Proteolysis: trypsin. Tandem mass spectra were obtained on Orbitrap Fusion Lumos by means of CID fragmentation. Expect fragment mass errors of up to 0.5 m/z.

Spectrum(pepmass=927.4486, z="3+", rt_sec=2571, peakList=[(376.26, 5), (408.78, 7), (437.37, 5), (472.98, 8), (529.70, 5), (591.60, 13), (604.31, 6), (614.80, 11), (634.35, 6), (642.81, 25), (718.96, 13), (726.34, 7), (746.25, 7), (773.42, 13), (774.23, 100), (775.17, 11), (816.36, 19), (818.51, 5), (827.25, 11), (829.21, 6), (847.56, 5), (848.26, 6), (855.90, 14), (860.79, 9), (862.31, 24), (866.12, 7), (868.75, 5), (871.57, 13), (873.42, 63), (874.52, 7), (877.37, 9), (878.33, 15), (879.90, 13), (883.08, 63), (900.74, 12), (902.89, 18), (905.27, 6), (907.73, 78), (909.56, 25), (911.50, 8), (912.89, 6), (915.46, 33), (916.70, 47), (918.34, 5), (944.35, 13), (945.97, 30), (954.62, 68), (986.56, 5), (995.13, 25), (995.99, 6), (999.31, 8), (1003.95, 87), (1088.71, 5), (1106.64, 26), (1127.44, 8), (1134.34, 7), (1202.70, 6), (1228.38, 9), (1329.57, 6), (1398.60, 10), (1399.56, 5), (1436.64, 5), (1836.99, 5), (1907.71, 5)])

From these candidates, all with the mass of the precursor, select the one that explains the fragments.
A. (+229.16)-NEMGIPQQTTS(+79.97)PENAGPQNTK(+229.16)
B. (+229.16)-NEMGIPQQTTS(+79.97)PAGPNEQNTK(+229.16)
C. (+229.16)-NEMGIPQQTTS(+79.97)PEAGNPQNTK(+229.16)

Answer A: (+229.16)-NEMGIPQQTTS(+79.97)PENAGPQNTK(+229.16). Matched b and y ions: 24 for A, 17 for B and 19 for C.

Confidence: 98%
Assignments: 376.26 [y1 +K(+229.16)] | 816.36 [y5] | 408.78 [y5^2] | 873.42 [y6 +G] | 437.37 [y6^2] | 944.35 [y7 +A] | 529.70 [y8^2 +N] | 642.81 [y10^2 +PE] | 726.34 [y11^2 +S(+79.97)] | 827.25 [y13^2 +TT] | 1003.95 [y16^2 +PQQ] | 604.31 [b3 +(+229.16)-NEM] | 774.23 [b5 +GI] | 871.57 [b6 +P] | 999.31 [b7 +Q] | 1127.44 [b8 +Q] | 1228.38 [b9 +T] | 614.80 [b9^2] | 1329.57 [b10 +T] | 862.31 [b13^2 +S(+79.97)PE] | 1907.71 [b15 +NA] | 954.62 [b15^2] | 818.51 [y13-H2O^2] | 995.13 [y16-H2O^2] | 1398.60 [b11-H3PO4] | 905.27 [b15-H3PO4^2] | 746.25 [a5] | 775.17 [b5+i] | 874.52 [y6+i] | 1399.56 [b11-H3PO4+i]